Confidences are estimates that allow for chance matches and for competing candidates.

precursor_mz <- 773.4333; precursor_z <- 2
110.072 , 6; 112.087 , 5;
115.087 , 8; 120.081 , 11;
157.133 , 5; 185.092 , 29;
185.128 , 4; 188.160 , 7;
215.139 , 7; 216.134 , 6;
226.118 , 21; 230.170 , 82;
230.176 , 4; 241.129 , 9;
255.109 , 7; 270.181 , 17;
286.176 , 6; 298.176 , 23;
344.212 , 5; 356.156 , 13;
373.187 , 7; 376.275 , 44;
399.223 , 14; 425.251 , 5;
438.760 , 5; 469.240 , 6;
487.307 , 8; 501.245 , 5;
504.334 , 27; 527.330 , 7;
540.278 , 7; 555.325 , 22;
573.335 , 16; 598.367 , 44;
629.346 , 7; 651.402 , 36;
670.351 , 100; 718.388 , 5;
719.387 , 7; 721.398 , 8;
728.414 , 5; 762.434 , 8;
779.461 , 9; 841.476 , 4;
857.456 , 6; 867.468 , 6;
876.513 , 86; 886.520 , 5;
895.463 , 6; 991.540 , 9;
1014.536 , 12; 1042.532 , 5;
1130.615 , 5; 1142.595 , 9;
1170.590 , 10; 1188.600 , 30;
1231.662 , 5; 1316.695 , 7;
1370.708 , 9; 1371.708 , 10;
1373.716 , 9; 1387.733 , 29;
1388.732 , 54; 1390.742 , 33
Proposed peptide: [Acetyl]-AALTRDPQFQK[TMT6plex] [high]
Modifications: acetylation on the N-terminus and a TMT 6/10/11-plex tag on K11
Theoretical neutral mass: 1544.8514 Da
Precursor mass error: +0.4 ppm
Matched intensity: 64%
Backbone bonds with an ion: 9 of 10
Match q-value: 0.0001
Protein: Glucose-6-phosphate isomerase (GPI, P06744)
Neutral mass: 1544.852 Da
Residues the ladder does not order: A1-A2
Peak identities: y1 +K[TMT6plex] 376.28; y2 +Q 504.33; y3 +F 651.40; y4 +Q 779.46; y5 +P 876.51; y5^2+ 438.76; y6 +D 991.54; b2 +[Acetyl]-AA 185.09; b3 +L 298.18; b4 +T 399.22; b5 +R 555.33; b6 +D 670.35; b8 +PQ 895.46; b9 +F 1042.53; b10 +Q 1170.59; y2-17 487.31; y4-17 762.43; y7-17 1130.62; y8-17 1231.66; a3 270.18; a5 527.33; a8 867.47; a9 1014.54; a10 1142.60; internal AL-28 157.13; internal AL 185.13; internal LT 215.14; internal PQ 226.12; internal ALT 286.18; internal PQF 373.19; internal PQFQ 501.25; R-17 immonium 112.09; F immonium 120.08; tag ion 230.17

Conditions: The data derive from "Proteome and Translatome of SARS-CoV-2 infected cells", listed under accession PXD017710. Sample species: Homo sapiens. Conditions of this sample: run type: fraction series; material: cells; fraction: 3. Digestion: trypsin. Acquired on Q Exactive HF with HCD.